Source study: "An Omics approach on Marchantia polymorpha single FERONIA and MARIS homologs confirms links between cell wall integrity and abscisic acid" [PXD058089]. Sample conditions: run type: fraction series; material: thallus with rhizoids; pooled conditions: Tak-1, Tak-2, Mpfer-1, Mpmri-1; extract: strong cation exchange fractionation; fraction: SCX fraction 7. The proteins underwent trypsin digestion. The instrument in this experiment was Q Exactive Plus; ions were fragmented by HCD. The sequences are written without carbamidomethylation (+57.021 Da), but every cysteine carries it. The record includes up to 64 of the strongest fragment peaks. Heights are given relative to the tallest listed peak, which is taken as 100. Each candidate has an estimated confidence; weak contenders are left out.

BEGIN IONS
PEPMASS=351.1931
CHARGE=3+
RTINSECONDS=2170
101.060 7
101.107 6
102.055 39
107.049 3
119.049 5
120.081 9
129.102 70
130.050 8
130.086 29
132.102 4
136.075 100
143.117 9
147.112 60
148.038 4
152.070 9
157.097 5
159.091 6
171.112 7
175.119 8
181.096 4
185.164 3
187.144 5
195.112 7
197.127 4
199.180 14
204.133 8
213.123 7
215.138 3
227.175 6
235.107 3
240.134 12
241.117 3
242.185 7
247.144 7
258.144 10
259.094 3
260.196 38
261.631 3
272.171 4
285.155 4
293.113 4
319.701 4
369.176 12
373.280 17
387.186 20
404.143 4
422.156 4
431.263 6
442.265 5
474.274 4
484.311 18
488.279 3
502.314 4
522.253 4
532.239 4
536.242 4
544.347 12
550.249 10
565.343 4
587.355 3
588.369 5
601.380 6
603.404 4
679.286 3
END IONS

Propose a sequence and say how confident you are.
KEEYEILK
Confidence: 0.99

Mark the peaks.
101.107 [a1] | 102.055 [imm E] | 129.102 [y1-H2O] | 130.086 [y1-NH3] | 136.075 [imm Y] | 147.112 [y1] | 187.144 [y3++] | 199.180 [internal IL-CO] | 227.175 [internal IL] | 240.134 [b2-H2O] | 241.117 [b2-NH3] | 242.185 [y2-H2O] | 258.144 [b2] | 259.094 [internal EE] | 260.196 [y2] | 293.113 [internal EY] | 369.176 [b3-H2O] | 373.280 [y3] | 387.186 [b3] | 404.143 [internal EEY-H2O] | 422.156 [internal EEY] | 484.311 [y4-H2O] | 522.253 [a4] | 532.239 [b4-H2O] | 550.249 [b4] | 679.286 [b5]

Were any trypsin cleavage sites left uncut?
The sequence shows 1: after K1.

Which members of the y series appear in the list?
y1, y2 and y3.

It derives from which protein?
TBC1 domain family member 15 (Mp_6g20270, A0AAF6BU42), residues 491 to 498; number of other genes with the same peptide: 1.